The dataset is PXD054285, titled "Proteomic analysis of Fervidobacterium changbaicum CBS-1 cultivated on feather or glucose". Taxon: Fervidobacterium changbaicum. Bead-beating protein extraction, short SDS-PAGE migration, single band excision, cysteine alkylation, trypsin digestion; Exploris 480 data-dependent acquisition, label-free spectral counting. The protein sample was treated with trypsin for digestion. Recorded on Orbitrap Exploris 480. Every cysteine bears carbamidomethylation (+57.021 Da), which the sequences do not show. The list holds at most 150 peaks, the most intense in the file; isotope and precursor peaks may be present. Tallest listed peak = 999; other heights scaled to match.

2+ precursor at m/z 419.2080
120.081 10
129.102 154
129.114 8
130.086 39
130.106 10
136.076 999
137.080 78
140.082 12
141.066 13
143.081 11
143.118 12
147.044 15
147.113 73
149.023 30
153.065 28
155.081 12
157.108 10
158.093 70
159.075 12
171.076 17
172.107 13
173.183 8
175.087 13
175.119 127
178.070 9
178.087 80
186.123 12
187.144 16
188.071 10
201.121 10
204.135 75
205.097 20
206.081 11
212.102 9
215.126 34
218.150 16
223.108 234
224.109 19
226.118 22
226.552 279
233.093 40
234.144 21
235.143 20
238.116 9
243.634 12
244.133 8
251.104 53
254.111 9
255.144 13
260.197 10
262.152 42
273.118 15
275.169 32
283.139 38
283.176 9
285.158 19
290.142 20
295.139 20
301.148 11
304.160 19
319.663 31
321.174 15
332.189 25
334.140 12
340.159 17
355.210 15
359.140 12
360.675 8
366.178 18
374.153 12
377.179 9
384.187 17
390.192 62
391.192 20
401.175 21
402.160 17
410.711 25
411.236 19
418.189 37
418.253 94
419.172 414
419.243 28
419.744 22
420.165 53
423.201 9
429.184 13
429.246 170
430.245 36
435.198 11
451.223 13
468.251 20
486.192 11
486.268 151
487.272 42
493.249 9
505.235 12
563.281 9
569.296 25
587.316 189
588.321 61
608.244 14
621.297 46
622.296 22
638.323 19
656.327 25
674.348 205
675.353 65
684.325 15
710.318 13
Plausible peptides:
1. YSTGPGAGK (prob. 99%)
Molecular formula: C36H56N10O13
Calculated mass: 836.4028 Da
Mass error: -1.7 ppm
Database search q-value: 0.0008
Protein match: DUF4382 domain-containing protein (CBS1_02025, A0ABX5QQ84)
Species: Fervidobacterium changbaicum
Order not shown by the fragments: none
Annotation:
* 147.113 = y1
* 204.135 = y2
* 275.169 = y3
* 332.189 = y4
* 429.246 = y5
* 215.126 = y5 2+
* 486.268 = y6
* 243.634 = y6 2+
* 587.316 = y7
* 674.348 = y8
* 251.104 = b2
* 129.102 = y1-H2O
* 130.086 = y1-NH3
* 186.123 = y2-H2O
* 285.158 = y7-H2O 2+
* 233.093 = b2-H2O
* 334.140 = b3-H2O
* 223.108 = a2
* 141.066 = int TG-H2O
* 155.081 = int GP
* 159.075 = int TG
* 212.102 = int GPG
* 226.118 = int PGA
* 283.139 = int GPGA
* 136.076 = Y immonium
* 130.106 = y1-H2O 13C
* 137.080 = Y immonium 13C
* 224.109 = a2 13C
* 487.272 = y6 13C
* 588.321 = y7 13C
* 675.353 = y8 13C